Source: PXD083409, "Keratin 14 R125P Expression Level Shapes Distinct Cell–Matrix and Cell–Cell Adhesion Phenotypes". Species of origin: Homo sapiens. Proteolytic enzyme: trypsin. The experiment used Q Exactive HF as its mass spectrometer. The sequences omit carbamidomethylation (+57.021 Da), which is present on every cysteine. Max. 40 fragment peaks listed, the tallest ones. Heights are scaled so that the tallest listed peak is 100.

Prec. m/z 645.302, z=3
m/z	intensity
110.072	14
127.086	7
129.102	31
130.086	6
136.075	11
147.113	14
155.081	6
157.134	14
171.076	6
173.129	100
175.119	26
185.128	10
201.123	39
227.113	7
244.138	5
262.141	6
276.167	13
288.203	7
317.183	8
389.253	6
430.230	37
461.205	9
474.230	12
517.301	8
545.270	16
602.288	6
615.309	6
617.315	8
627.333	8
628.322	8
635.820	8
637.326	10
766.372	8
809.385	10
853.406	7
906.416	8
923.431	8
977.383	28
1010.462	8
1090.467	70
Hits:
1. LAESHVESASNM[Dioxidation]EQLTR (prob. 90%)
Modified residues: dioxidation on M12
Calculated monoisotopic mass: 1932.8847 Da
Share of listed intensity explained: 23%
Protein: Laminin subunit gamma-2 (LAMC2, Q13753)
Protein positions: 764-780
Neutral mass: 1932.884 Da
Order not fixed by the main ion series: L1-A2, E3-V6, M12-E13
What each peak is:
y1 +R	175.119
y2 +T	276.167
y3 +L	389.253
y4 +Q	517.301
y6 +M[Dioxidation]E	809.385
y7 +N	923.431
y8 +S	1010.462
b2 +LA	185.128
b6	637.326
b7 +E	766.372
b8 +S	853.406
a2	157.134
H immonium	110.072